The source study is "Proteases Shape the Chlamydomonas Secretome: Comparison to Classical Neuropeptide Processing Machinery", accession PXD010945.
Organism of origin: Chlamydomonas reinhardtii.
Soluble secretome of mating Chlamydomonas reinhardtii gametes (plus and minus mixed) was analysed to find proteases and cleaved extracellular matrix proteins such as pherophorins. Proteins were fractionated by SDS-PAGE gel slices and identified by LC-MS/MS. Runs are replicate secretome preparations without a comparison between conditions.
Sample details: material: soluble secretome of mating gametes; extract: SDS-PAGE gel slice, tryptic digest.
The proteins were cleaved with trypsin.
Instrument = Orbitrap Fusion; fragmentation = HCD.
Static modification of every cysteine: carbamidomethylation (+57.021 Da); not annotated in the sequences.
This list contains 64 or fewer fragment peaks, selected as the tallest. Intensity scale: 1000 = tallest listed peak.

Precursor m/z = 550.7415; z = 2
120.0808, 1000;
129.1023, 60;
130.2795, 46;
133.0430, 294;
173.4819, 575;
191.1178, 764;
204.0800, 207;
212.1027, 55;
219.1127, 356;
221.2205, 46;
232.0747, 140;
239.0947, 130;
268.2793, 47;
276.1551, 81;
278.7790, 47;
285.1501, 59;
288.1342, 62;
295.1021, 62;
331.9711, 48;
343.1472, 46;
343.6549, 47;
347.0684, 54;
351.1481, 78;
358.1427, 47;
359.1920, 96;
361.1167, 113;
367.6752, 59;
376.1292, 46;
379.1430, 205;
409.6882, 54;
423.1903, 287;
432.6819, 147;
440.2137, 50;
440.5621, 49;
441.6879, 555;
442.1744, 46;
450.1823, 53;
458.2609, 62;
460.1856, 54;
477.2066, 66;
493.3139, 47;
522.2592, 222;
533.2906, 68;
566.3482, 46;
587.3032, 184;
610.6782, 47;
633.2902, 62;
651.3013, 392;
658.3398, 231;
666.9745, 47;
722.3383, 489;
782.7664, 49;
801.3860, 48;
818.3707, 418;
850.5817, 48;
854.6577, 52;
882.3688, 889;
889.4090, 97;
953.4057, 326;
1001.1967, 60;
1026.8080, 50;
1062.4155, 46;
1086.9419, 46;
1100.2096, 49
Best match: FACAEVM[Oxidation]EK
Match probability: 99%
Modified residues: oxidation on M7 | Formula: C46H73N11O16S2 | Calculated monoisotopic mass: 1099.4678 Da | Precursor mass error: +0.6 ppm | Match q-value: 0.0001 | Order not shown by the fragments: E8-K9
Peak identities:
120.0808, 1000 [immonium F];
129.1023, 60 [y_1-H2O];
130.2795, 46 [?];
133.0430, 294 [immonium C(cam)];
173.4819, 575 [?];
191.1178, 764 [a_2];
204.0800, 207 [int(AC-CO)];
212.1027, 55 [?];
219.1127, 356 [b_2];
221.2205, 46 [?];
232.0747, 140 [int(AC)];
239.0947, 130 [?];
268.2793, 47 [?];
276.1551, 81 [y_2];
278.7790, 47 [?];
285.1501, 59 [?];
288.1342, 62 [?];
295.1021, 62 [?];
331.9711, 48 [?];
343.1472, 46 [?];
343.6549, 47 [?];
347.0684, 54 [?];
351.1481, 78 [a_3];
358.1427, 47 [?];
359.1920, 96 [y_3-CH4SO];
361.1167, 113 [int(CAE)];
367.6752, 59 [?];
376.1292, 46 [?];
379.1430, 205 [b_3];
409.6882, 54 [y_7-CH4SO++];
423.1903, 287 [y_3];
432.6819, 147 [y_7-H2O++];
440.2137, 50 [?];
440.5621, 49 [?];
441.6879, 555 [y_7++];
442.1744, 46 [?];
450.1823, 53 [b_4];
458.2609, 62 [y_4-CH4SO];
460.1856, 54 [int(CAEV)];
477.2066, 66 [y_8++];
493.3139, 47 [?];
522.2592, 222 [y_4];
533.2906, 68 [?];
566.3482, 46 [?];
587.3032, 184 [y_5-CH4SO];
610.6782, 47 [?];
633.2902, 62 [y_5-H2O];
651.3013, 392 [y_5];
658.3398, 231 [y_6-CH4SO];
666.9745, 47 [?];
722.3383, 489 [y_6];
782.7664, 49 [?];
801.3860, 48 [?];
818.3707, 418 [y_7-CH4SO];
850.5817, 48 [?];
854.6577, 52 [?];
882.3688, 889 [y_7];
889.4090, 97 [y_8-CH4SO];
953.4057, 326 [y_8];
1001.1967, 60 [?];
1026.8080, 50 [?];
1062.4155, 46 [?];
1086.9419, 46 [?];
1100.2096, 49 [?]